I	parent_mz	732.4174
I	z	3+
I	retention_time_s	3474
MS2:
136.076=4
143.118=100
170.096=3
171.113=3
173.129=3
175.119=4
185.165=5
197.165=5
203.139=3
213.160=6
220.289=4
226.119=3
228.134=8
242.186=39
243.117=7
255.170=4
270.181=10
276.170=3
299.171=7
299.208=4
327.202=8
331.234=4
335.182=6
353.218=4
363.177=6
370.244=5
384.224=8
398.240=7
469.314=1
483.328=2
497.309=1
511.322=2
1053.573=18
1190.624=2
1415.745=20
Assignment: [+57.0215]-IVGGLVALPGAHPYIAALYSR (about even, 40%)
Neutral mass: 2194.230 Da
Fragment matches: y1 175.119, y9 1053.573, y10 1190.624, y13 1415.745, b1 171.113, b2 270.181, b3 327.202, b4 384.224, b5 497.309, a1 143.118, a2 242.186, a3 299.208, a5 469.314, internal-LV-CO 185.165, internal-LV 213.160, internal-PGA 226.119, internal-GGL 228.134, internal-PGAH 363.177, imm Y 136.076

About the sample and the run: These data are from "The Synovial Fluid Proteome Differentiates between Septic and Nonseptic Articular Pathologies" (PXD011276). Organism of origin: Equus caballus. Recorded for this sample: material: synovial fluid; health: osteochondrosis; extract: ProteoMiner low-abundance protein enrichment, on-bead tryptic digest. Digested with trypsin. MS instrument: Q Exactive.